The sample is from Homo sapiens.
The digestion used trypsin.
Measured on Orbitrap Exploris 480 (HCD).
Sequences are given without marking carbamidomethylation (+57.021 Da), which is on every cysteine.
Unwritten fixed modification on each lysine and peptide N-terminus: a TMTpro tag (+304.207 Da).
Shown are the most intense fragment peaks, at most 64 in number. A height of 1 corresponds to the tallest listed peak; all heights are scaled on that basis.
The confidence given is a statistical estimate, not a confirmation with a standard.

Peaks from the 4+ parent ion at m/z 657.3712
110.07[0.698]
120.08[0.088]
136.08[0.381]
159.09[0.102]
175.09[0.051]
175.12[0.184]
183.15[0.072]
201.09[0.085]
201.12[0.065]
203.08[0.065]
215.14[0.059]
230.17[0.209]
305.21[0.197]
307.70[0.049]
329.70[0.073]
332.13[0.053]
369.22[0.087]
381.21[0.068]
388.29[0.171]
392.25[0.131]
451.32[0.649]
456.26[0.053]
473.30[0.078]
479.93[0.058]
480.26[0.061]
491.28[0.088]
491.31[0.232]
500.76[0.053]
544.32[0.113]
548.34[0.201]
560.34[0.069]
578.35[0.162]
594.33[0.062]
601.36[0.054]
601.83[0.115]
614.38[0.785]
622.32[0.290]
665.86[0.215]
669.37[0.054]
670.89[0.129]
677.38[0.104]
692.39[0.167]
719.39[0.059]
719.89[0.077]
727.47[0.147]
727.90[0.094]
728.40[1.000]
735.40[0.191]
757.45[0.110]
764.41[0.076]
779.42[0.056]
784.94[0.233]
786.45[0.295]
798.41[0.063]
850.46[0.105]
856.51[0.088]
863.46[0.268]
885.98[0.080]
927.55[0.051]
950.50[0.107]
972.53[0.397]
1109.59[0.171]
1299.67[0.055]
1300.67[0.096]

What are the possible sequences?
SVSNSEKDIMAEIYK (prob. 99%)

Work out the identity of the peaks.
136.08: immonium Y
175.09: internal MA-CO
201.09: internal AE
203.08: internal MA
305.21: intact tag
307.70: y2++
332.13: internal MAE
392.25: b1
451.32: y1
473.30: b2-H2O
491.31: b2
548.34: internal KD
560.34: b3-H2O
578.35: b3
614.38: y2
670.89: b7++
677.38: internal EKD
692.39: b4
719.39: b8-H2O++
719.89: b8-NH3++
727.47: y3
728.40: b8++
764.41: internal SEKD
779.42: b5
784.94: b9++
850.46: b10++
856.51: y4
885.98: b11++
927.55: y5
950.50: b12++

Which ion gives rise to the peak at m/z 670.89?
m/z 670.89 is b7++: the first 7 residues (SVSNSEK), charge 2+.